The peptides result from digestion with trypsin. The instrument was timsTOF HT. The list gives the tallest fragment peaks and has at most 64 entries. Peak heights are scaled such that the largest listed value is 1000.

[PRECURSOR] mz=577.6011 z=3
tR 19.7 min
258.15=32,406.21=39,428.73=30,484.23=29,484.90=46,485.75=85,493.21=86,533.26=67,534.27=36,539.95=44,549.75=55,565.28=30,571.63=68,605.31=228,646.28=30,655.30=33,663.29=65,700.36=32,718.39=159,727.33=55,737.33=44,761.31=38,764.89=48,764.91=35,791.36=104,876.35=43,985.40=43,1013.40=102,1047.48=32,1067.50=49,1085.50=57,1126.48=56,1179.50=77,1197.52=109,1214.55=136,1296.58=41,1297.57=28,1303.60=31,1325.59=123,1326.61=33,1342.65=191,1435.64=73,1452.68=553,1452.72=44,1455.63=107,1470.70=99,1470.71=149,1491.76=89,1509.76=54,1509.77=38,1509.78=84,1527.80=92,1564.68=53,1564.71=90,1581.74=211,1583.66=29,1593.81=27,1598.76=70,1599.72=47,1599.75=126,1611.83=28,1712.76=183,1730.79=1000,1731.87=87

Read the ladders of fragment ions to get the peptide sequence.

The precursor is at m/z 577.6011, its charge is 3+, and its neutral mass is 1729.781 Da.

y series read C-terminus first; origin at water plus a proton (19.018):
y? 406.21: +387.19 = a stretch that the mass alone does not identify
y? 534.27: +128.06 = Q
y? 605.31: +71.04 = A
y? 718.39: +113.08 = L/I
y? 1085.50: +367.11 = a stretch that the mass alone does not identify
y? 1214.55: +129.05 = E
y? 1342.65: +128.10 = K
y? 1470.70: +128.05 = Q
y? 1599.75: +129.05 = a mass that would fit E
Difference between MH+ and the last y ion: 131.04 = M

b ladder as read from the N-terminus, with a proton (1.007) as the base:
b? 646.28: +645.27 = a stretch that the mass alone does not identify
b? 761.31: +115.03 = D
b? 876.35: +115.04 = D
b? 1013.40: +137.05 = H
b? 1126.48: +113.08 = L/I
b? 1197.52: +71.04 = A
b? 1325.59: +128.07 = Q
Between the last b ion and the whole peptide (MH+ - H2O): 387.19 = a stretch that the mass alone does not identify

Putting the steps together: M{129.05}QKEDDHLAQ{387.19}. This is not a full sequence. Leu and Ile weigh the same, so both are written L.

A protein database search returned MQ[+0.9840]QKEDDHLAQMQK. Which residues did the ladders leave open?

129.05 = Q[+0.9840] (calculated 129.043)
387.19 = MQK (calculated 387.194)
Calculated mass 1729.776 Da; observed 1729.781 Da.

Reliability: highly likely
Close rivals: MQQ[+0.9840]KEDDHLAQMQK - less likely
Peak labels for the first candidate: 258.15: y2-NH3, 406.21: y3, 485.75: y8++, 534.27: y4, 605.31: y5, 646.28: b5, 663.29: b11++, 718.39: y6, 727.33: y12-NH3++, 761.31: b6, 791.36: y13-H2O++, 876.35: b7, 1013.40: b8, 1067.50: y9-H2O, 1085.50: y9, 1126.48: b9, 1179.50: b10-H2O, 1197.52: b10, 1214.55: y10, 1325.59: b11, 1342.65: y11, 1452.68: y12-H2O, 1470.70: y12, 1581.74: y13-H2O, 1599.75: y13, 1730.79: parent